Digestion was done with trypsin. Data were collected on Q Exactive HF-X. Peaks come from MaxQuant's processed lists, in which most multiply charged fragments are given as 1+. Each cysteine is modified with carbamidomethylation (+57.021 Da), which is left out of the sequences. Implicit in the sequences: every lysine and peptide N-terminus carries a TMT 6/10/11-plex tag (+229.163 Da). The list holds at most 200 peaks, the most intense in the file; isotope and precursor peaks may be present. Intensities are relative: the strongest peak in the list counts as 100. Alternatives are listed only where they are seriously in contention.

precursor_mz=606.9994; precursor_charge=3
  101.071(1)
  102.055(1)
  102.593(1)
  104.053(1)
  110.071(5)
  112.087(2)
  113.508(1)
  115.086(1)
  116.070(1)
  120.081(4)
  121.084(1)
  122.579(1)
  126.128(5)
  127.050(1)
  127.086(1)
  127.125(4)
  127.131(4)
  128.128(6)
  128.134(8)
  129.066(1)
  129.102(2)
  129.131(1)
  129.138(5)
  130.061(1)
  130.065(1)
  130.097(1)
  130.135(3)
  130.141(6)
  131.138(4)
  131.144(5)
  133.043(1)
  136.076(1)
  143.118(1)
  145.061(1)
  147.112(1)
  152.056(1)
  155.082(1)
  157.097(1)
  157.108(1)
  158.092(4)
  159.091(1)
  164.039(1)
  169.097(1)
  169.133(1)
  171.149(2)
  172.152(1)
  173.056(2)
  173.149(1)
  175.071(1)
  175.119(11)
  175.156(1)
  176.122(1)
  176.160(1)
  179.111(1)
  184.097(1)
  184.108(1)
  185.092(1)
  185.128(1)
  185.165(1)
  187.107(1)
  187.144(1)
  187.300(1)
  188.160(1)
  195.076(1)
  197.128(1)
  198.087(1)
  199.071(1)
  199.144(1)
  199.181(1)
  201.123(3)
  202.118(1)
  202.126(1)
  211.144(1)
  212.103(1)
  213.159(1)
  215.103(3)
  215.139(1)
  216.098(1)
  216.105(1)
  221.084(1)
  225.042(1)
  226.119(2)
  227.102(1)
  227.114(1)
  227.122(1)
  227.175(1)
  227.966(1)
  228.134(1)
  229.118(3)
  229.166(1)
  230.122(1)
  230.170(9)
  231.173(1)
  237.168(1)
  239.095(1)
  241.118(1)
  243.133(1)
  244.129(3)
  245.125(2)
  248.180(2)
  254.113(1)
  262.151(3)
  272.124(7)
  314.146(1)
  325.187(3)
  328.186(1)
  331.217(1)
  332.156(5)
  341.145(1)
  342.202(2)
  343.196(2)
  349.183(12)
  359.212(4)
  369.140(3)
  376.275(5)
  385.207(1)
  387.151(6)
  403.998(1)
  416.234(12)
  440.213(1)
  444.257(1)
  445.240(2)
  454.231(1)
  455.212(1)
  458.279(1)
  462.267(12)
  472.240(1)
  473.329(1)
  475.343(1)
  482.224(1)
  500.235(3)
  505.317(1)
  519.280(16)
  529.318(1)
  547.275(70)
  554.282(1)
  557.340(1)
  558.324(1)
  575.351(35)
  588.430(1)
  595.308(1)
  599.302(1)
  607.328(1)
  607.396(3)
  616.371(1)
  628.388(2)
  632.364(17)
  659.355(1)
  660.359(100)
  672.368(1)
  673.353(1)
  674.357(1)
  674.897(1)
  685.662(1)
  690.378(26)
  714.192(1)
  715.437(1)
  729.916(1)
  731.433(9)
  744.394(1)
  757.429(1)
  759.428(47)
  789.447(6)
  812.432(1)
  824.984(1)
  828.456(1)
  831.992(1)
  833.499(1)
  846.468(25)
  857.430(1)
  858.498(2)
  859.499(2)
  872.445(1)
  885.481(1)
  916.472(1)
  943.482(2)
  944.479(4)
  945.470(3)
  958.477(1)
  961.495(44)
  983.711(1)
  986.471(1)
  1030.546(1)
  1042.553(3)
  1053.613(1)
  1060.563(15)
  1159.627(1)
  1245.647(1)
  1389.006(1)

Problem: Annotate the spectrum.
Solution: 175.12: y_1 | 262.15: y_2 | 349.18: y_3 | 462.27: y_4 | 575.35: y_5 | 690.38: y_6 | 789.45: y_7 | 846.47: y_8 | 961.50: y_9 | 1060.56: y_10 | 1159.63: y_11 | 359.21: b_1 | 416.23: b_2 | 547.28: b_3 | 660.36: b_4 | 759.43: b_5 | 858.50: b_6 | 1030.55: b_8 | 157.11: y_1-18 | 158.09: y_1-17 | 245.13: y_2-17 | 332.16: y_3-17 | 444.26: y_4-18 | 445.24: y_4-17 | 557.34: y_5-18 | 558.32: y_5-17 | 672.37: y_6-18 | 673.35: y_6-17 | 828.46: y_8-18 | 943.48: y_9-18 | 1042.55: y_10-18 | 331.22: a_1 | 519.28: a_3 | 632.36: a_4 | 731.43: a_5 | 129.10: GV-28 internal | 145.06: N(+0.98)G-28 internal | 157.10: GV internal | 171.15: VV-28 internal | 173.06: N(+0.98)G internal | 175.07: SS internal | 185.17: LV-28 internal | 187.11: VN(+0.98)-28 internal | 199.14: VV internal | 199.18: LL-28 internal | 201.12: LS internal | 213.16: LV internal | 215.10: VN(+0.98) internal | 227.18: LL internal | 229.12: DL internal | 272.12: VN(+0.98)G internal | 328.19: VDL internal | 342.20: DLL internal | 385.21: GVDL internal | 387.15: N(+0.98)GVD internal | 102.06: imm E | 104.05: imm M | 112.09: imm R-17 | 230.17: tag ion | 126.13: reporter | 127.13: reporter | 127.13: reporter | 128.13: reporter | 128.13: reporter | 129.13: reporter | 129.14: reporter | 130.14: reporter | 130.14: reporter | 131.14: reporter | 131.14: reporter | 172.15: VV-28 internal M+1 | 176.12: y_1 M+1 | 202.13: LS internal M+1 | 216.11: VN(+0.98) internal M+1 | 230.12: DL internal M+1 | 231.17: tag ion M+1 | 859.50: b_6 M+1

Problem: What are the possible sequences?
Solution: EGMLVVN(+0.98)GVDLLSSR [high]

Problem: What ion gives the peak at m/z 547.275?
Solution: The ion at m/z 547.275 is b_3, corresponding to the first 3 residues (EGM), charge 1+.

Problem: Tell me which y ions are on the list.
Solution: y1, y2, y3, y4, y5, y6, y7, y8, y9, y10 and y11.